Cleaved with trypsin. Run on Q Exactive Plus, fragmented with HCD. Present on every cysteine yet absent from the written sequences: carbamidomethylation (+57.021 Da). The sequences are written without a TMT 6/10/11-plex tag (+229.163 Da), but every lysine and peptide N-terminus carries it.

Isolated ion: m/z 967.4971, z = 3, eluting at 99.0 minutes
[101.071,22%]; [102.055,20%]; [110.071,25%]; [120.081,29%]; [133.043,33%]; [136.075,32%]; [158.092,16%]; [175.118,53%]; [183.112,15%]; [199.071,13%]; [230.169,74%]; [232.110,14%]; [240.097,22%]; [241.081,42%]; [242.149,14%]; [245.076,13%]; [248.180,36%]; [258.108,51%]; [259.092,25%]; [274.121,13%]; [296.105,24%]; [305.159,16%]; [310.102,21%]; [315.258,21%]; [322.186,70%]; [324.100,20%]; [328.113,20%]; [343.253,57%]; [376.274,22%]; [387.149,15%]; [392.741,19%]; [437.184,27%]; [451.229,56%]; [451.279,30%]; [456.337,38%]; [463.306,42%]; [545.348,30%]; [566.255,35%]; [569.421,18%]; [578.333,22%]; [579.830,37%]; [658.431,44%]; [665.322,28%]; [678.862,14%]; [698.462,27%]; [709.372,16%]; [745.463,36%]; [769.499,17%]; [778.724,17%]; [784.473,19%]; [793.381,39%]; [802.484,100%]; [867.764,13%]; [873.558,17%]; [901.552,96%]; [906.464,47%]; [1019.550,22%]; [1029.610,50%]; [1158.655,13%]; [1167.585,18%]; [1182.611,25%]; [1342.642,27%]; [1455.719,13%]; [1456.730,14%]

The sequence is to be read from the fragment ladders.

Converting the precursor at m/z 967.4971 (3+) to neutral mass gives 2899.469 Da.

y ions read from the C-terminal end; the starting point is water plus a proton (19.018):
y1 175.118: +156.100 = R
y2 322.186: +147.068 = F
y3 451.229: +129.043 = E
y4 566.255: +115.026 = D
y5 665.322: +99.067 = V
y6 793.381: +128.059 = Q
y7 906.464: +113.083 = L/I
y8 1019.550: +113.086 = L/I
y9 1182.611: +163.061 = Y
y10 1342.642: +160.031 = C(+57.02)
y11 1455.719: +113.077 = L/I
Last y -> MH+ (whole peptide): 1444.76 = a stretch of undetermined residues

The b-ion series, read from the N-terminus, with a start of 1.007 (one proton):
b1 343.253: +342.246 = L/I with the terminal +229.16
b3 545.348: +202.095 = a gap that may be A + M, or T + T (this step gives no order)
b4 658.431: +113.083 = L/I
b5 745.463: +87.032 = S
b6 802.484: +57.021 = G
b7 901.552: +99.068 = V
b8 1029.610: +128.058 = Q
b9 1158.655: +129.045 = E

From b 1158.655, y 1455.719 and the neutral mass: 287.11 = a gap that may be T + W (this step gives no order)

So far the sequence reads L[202.095]LSGVQE[287.11]LCYLLQVDEFR, with masses in place of the unread parts. Each L may be isoleucine.

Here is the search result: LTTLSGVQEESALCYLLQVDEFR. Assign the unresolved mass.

The gap of 202.095 is TT, calculated 202.095.
The gap of 287.11 is ESA, calculated 287.112.
Peptide mass: 2899.484 Da (calculated).

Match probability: 0.99
Peak labels: 101.071 immonium Q, 102.055 immonium E, 120.081 immonium F, 133.043 immonium C(cam), 136.075 immonium Y, 158.092 y1-NH3, 175.118 y1, 230.169 whole tag, 240.097 internal-QE-H2O, 241.081 internal-EE-H2O, 242.149 internal-LQ, 245.076 internal-DE, 258.108 internal-QE, 259.092 internal-EE, 274.121 internal-LC, 296.105 internal-CY-CO, 305.159 y2-NH3, 315.258 a1, 322.186 y2, 324.100 internal-CY, 343.253 b1, 387.149 internal-QEE, 437.184 internal-LCY, 451.229 y3, 545.348 b3, 566.255 y4, 658.431 b4, 665.322 y5, 745.463 b5, 784.473 b6-H2O, 793.381 y6, 802.484 b6, 873.558 a7, 901.552 b7, 906.464 y7, 1019.550 y8, 1029.610 b8, 1158.655 b9, 1182.611 y9, 1342.642 y10, 1455.719 y11, 1456.730 y11 13C